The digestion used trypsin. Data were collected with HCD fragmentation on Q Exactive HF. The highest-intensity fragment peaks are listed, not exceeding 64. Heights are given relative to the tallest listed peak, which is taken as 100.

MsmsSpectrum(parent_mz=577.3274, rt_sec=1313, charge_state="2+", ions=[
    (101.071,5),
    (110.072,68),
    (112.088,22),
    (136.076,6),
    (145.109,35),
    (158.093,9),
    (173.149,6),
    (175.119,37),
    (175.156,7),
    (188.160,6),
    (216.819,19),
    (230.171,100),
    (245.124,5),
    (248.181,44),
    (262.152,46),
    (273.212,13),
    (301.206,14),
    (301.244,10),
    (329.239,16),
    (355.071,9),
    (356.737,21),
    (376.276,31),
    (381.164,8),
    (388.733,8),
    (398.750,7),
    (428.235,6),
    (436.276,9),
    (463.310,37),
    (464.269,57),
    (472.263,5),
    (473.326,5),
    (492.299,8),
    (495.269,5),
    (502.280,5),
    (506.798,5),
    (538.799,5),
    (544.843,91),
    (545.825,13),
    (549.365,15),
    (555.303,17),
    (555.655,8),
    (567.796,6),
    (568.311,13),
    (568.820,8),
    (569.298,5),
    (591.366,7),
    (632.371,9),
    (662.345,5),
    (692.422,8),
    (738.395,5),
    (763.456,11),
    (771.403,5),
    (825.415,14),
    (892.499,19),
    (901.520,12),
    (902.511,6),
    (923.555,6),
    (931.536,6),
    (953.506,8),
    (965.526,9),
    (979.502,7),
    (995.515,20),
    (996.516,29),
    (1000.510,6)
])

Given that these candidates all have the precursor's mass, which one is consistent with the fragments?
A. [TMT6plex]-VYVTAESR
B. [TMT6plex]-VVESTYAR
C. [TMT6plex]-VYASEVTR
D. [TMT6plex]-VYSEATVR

Candidate A: [TMT6plex]-VYVTAESR. b and y ions that find a matching peak: 10 for A, 3 for B, 5 for C and 5 for D.

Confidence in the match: almost certain
Explained peaks: [(175.119, "y1"), (262.152, "y2"), (662.345, "y6"), (825.415, "y7"), (329.239, "b1"), (492.299, "b2"), (591.366, "b3"), (692.422, "b4"), (763.456, "b5"), (892.499, "b6"), (158.093, "y1-NH3"), (245.124, "y2-NH3"), (301.244, "a1"), (568.311, "parent-H2O²⁺"), (568.820, "parent-NH3²⁺"), (112.088, "immonium R-NH3"), (136.076, "immonium Y"), (230.171, "whole tag")]